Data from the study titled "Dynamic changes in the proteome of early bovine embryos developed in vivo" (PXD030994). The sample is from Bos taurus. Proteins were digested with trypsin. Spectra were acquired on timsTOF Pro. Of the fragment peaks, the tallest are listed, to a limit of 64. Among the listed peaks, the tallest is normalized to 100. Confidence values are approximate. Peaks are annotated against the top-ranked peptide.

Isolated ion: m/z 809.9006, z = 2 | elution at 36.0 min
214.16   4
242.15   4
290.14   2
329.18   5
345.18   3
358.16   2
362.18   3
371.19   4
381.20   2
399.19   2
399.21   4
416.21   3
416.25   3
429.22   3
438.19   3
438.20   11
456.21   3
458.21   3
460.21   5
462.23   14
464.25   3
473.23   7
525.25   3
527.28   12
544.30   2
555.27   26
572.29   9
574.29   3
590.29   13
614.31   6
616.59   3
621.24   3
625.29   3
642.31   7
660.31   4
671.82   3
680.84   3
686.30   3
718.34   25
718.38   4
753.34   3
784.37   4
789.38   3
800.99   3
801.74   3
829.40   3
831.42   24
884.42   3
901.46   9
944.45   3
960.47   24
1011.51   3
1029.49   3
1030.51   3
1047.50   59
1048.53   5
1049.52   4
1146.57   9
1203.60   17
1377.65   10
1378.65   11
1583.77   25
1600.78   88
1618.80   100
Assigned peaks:
* 214.16 = a2
* 242.15 = b2
* 290.14 = y2
* 329.18 = b3
* 345.18 = int(LSSG)
* 399.19 = b4-NH3
* 416.21 = b4
* 456.21 = b5-NH3
* 462.23 = y4
* 473.23 = b5
* 555.27 = b6-NH3
* 572.29 = y5-H2O
* 590.29 = y5
* 642.31 = b7-NH3
* 718.34 = y6
* 831.42 = y7
* 884.42 = b9-NH3
* 901.46 = b9
* 960.47 = y8
* 1011.51 = b10-H2O
* 1029.49 = y9-H2O
* 1047.50 = y9
* 1146.57 = y10
* 1203.60 = y11
* 1377.65 = y13
* 1378.65 = y13 iso1
* 1618.80 = p
Proposed peptide: QLSSGVSEIQQTADR
Confidence: 0.99
Theoretical neutral mass: 1617.7958 Da; Precursor mass error: -5.7 ppm; Intensity explained: 62%; Cleavages seen: 11 of 14; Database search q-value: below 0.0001; Protein: Heat shock protein beta-1 (HSPB1, Q3T149); Position in protein: 76-90